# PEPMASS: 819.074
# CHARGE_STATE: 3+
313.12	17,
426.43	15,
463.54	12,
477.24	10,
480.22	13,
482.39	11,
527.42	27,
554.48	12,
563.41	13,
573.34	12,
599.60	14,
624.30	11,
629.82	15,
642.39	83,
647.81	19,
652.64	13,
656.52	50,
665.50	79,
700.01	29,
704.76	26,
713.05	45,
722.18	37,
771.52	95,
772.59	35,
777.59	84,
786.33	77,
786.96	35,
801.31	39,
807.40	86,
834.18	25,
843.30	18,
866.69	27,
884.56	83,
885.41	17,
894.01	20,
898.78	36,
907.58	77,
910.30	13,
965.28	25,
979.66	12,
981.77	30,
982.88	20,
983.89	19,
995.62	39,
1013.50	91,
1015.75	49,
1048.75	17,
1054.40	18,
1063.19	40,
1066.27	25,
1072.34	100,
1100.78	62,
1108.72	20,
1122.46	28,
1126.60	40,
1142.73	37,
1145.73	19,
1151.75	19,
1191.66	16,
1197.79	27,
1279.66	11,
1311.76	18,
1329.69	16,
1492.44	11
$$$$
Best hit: GHIGDSAETLYNALELEDTLGTK[Label:13C(6)15N(2)] (99%)
Elemental formula: C99[13C]6H167N25[15N]2O40; Explained intensity: 66%; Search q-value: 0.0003; Source protein: Oligopeptidase F (NWMN_0870, A0A0H3KBV6); Residues: 50-72; Taxon: Staphylococcus aureus; Order taken from the database: G1-D5, S6-Y11, T22-K23
What each peak is:
313.12	y3
426.43	y4
480.22	b5
527.42	y5
599.60	y11++
624.30	y6-H2O
629.82	b12++
642.39	y6
656.52	y12++
665.50	b13++
713.05	b14-H2O++
722.18	b14++
771.52	y7
772.59	y7 isotope
777.59	b15-H2O++
786.33	b15++
834.18	b16-H2O++
843.30	b16++
884.56	y8
885.41	y8 isotope
907.58	b17++
965.28	b18++
979.66	y18-H2O++
1013.50	y9
1015.75	b19++
1063.19	b20-H2O++
1072.34	b20++
1100.78	b21++
1108.72	y10-H2O
1126.60	y10
1197.79	y11
1311.76	y12
1329.69	b13

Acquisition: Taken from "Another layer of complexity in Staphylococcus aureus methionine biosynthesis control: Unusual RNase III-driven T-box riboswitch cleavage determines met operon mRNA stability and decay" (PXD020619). The sample derives from Staphylococcus aureus subsp. aureus str. Newman. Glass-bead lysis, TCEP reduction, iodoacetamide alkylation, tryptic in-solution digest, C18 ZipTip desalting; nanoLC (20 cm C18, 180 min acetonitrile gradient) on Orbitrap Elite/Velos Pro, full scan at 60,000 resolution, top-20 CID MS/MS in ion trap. The sample: strain: Newman; material: cells; medium: chemically defined medium without methionine; treatment: methionine addition after methionine deprivation; dose: 10 mM methionine. The proteins had been digested by trypsin. MS2 resolution: low (0.5 m/z tolerance).